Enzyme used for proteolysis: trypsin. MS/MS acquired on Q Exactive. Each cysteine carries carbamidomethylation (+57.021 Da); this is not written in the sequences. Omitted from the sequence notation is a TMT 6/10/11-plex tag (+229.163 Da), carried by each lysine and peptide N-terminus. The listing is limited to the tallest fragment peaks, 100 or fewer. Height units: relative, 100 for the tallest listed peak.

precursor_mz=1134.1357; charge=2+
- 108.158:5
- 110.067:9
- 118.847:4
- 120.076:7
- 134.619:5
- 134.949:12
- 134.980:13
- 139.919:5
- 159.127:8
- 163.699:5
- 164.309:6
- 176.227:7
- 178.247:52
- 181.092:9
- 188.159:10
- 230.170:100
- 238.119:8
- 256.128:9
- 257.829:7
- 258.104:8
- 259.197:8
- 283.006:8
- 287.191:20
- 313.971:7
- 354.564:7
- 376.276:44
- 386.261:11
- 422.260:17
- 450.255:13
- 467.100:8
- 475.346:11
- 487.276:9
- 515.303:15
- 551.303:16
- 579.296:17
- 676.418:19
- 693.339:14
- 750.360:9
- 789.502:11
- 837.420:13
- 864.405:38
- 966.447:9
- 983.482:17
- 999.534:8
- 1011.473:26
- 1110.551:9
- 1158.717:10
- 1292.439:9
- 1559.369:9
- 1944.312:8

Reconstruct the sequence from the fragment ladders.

Charge 2+ and m/z 1134.1357 put the neutral mass of the precursor at 2266.257 Da.

y ions read from the C-terminal end; the starting point is water plus a proton (19.018):
y1 376.276: +357.258 = K(+229.16)
y2 475.346: +99.070 = V
y4 676.418: +201.072 = a gap (could be N + S, in either order)
y5 789.502: +113.084 = L/I
From the last y ion to the intact peptide (MH+): 1477.76 = a stretch that the mass alone does not identify

Beginning at a proton (1.007), read the b ions from the N-terminus:
b1 287.191: +286.184 = G with the terminal +229.16
b2 450.255: +163.064 = Y
b3 579.296: +129.041 = E
b4 693.339: +114.043 = N
b5 750.360: +57.021 = G
b6 864.405: +114.045 = N
b7 1011.473: +147.068 = F
b8 1110.551: +99.078 = V

b 1110.551 plus y 789.502 differs from the neutral mass plus two protons by 368.22 = a stretch that the mass alone does not identify

These singly charged ions give only part of the sequence: GYENGNFV[368.22 Da]L[201.072 Da]VK. Each L may be isoleucine.

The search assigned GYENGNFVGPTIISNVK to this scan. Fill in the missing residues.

The gap of 368.22 is GPTI, calculated 368.206.
The gap of 201.072 is SN, calculated 201.075.
The peptide's calculated mass is 2266.236 Da.

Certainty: 0.90
Explained peaks: 230.170 (tag ion) | 238.119 (int(GPT-18)) | 256.128 (int(GPT)) | 259.197 (a1) | 287.191 (b1) | 376.276 (y1) | 422.260 (a2) | 450.255 (b2) | 475.346 (y2) | 551.303 (a3) | 579.296 (b3) | 676.418 (y4) | 693.339 (b4) | 750.360 (b5) | 789.502 (y5) | 864.405 (b6) | 983.482 (a7) | 1011.473 (b7) | 1110.551 (b8)